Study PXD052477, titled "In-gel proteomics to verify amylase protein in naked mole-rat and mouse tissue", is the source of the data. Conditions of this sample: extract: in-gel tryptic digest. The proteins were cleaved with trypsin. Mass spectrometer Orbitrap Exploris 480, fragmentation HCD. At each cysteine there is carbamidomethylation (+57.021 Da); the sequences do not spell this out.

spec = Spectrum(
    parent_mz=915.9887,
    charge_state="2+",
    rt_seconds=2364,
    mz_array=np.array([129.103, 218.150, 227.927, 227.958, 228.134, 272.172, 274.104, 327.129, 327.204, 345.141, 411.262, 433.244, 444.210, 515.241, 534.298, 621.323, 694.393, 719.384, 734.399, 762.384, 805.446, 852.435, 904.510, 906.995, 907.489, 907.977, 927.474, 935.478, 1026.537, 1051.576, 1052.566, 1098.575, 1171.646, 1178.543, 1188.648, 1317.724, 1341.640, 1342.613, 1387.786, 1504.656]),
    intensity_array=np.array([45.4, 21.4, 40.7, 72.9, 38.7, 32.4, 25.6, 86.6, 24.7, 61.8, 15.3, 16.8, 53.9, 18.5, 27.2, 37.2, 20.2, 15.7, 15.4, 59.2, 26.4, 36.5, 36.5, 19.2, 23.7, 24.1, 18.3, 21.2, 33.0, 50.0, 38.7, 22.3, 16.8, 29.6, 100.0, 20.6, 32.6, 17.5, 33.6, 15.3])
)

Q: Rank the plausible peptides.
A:
* DASAVAKHFVALSTNTAK	confident, 99%

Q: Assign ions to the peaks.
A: y1-H2O (129.103), y2 (218.150), b3 (274.104), b4-H2O (327.129), b4 (345.141), y4 (433.244), b5 (444.210), b6 (515.241), y5 (534.298), y6 (621.323), y13^2 (694.393), y7 (734.399), b8-H2O (762.384), y8 (805.446), y9 (904.510), precursor-H2O^2 (906.995), precursor-NH3^2 (907.489), b9 (927.474), b10 (1026.537), y10 (1051.576), y11 (1188.648), y13 (1387.786)

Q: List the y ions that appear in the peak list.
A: y2, y4, y5, y6, y7, y8, y9, y10, y11 and y13.

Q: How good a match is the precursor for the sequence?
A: The mass error is -0.4 ppm, as the calculated m/z is 915.9891.

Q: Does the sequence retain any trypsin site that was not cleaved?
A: Total missed: 1 (after K7).